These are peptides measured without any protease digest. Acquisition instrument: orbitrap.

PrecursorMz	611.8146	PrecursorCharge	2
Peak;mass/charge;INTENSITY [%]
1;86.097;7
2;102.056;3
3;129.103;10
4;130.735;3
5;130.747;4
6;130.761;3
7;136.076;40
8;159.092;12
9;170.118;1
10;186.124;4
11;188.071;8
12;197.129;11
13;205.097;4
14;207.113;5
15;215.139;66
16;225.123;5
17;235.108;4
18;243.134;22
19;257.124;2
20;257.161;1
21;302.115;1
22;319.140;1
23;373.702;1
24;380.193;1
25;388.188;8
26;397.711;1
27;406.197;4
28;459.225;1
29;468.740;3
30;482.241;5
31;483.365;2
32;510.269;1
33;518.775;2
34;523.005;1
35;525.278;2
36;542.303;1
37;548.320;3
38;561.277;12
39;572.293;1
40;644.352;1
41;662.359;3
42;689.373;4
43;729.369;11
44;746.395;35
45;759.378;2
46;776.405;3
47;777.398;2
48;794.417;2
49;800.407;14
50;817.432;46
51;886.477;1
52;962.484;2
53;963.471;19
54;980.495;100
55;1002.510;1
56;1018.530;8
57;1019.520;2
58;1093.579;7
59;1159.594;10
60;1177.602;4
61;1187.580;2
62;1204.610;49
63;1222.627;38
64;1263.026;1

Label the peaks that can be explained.
86.097: imm. L/I, 102.056: a1+, 136.076: imm. Y, 159.092: imm. W, 186.124: int(GK), 205.097: y1+, 207.113: int(YA-CO), 215.139: a2+, 225.123: b2-H2O+, 235.108: int(YA), 243.134: b2+, 257.161: int(AGK), 302.115: y2-NH3+, 319.140: y2+, 373.702: y6++, 388.188: b3-H2O+, 406.197: b3+, 459.225: b4-H2O+, 482.241: y8-NH3++, 561.277: y4+, 689.373: y5+, 729.369: y6-NH3+, 746.395: y6+, 800.407: y7-NH3+, 817.432: y7+, 886.477: b8-H2O+, 963.471: y8-NH3+, 980.495: y8+, 1018.530: b9+, 1093.579: y9+, 1222.627: p+

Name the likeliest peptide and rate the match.
* EIYAGKKNNW, 0.99